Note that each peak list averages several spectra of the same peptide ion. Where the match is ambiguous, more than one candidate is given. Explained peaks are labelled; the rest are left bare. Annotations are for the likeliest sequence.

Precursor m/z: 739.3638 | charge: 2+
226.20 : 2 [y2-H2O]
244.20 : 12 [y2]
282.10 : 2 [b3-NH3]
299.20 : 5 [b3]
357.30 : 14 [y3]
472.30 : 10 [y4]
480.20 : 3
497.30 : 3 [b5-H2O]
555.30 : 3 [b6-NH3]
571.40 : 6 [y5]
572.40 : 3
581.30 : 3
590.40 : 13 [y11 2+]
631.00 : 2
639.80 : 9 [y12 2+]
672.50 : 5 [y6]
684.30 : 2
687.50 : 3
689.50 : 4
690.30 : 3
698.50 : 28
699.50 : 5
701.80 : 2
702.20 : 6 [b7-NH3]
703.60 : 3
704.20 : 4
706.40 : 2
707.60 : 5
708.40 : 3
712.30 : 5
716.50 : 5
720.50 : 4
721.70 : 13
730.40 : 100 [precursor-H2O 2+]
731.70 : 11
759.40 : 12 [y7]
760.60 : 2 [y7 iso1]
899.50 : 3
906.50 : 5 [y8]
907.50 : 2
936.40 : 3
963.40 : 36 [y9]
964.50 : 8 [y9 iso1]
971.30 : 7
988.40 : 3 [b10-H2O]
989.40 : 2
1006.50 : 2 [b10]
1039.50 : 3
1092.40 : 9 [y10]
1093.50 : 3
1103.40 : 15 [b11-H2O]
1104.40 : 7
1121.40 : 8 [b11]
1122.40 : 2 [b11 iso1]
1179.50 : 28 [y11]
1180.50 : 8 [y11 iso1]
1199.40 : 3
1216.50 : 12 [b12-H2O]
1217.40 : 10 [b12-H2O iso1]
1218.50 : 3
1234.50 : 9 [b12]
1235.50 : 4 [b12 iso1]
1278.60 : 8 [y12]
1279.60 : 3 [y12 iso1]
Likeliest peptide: QAVSEGM[+15.9949]STVDLPK (99%)
Monoisotopic mass: 1476.7130 Da; Protein: NAD-dependent malic enzyme (mae2, P40375); Species: Schizosaccharomyces pombe; Stretches of unproven order: Q1-A2, P13-K14

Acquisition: The sample was obtained from Schizosaccharomyces pombe. MS2 fragmentation method: CID. Fragment m/z values are accurate only to about 0.5.